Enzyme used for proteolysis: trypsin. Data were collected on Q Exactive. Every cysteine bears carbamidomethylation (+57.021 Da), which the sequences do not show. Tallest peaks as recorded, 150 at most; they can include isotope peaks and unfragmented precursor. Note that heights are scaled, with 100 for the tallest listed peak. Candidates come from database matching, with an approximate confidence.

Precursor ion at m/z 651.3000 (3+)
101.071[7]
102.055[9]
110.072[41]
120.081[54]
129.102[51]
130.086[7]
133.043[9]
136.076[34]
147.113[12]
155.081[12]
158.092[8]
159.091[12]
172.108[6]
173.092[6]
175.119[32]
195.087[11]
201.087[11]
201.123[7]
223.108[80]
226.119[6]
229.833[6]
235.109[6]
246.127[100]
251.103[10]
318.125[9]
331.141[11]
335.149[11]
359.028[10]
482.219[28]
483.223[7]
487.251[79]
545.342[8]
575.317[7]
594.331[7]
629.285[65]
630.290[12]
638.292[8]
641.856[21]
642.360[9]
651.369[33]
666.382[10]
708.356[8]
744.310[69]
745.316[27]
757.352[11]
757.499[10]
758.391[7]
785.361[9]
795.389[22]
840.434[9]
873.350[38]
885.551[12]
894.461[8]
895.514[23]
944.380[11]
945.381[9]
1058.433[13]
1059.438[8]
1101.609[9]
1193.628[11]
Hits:
#1 SYTKLDSVNAEDFFCR | 99%
Mods: only the fixed ones
Explained intensity: 51%
Bonds covered: 11 of 15
Stretches of unproven order: S1-Y2, T3-D6
What each peak is:
y1 175.119
y2 335.149
y3 482.219
y4 629.285
y5 744.310
y6 873.350
y7 944.380
y8 1058.433
b2 251.103
b6 708.356
b7 795.389
b8 894.461
y1-NH3 158.092
y2-NH3 318.125
b5-H2O 575.317
a2 223.108
internal AE-CO 173.092
internal AE 201.087
imm. E 102.055
imm. F 120.081
imm. C(cam) 133.043
imm. Y 136.076
y3 isotope 483.223
y4 isotope 630.290
y5 isotope 745.316
y7 isotope 945.381
y8 isotope 1059.438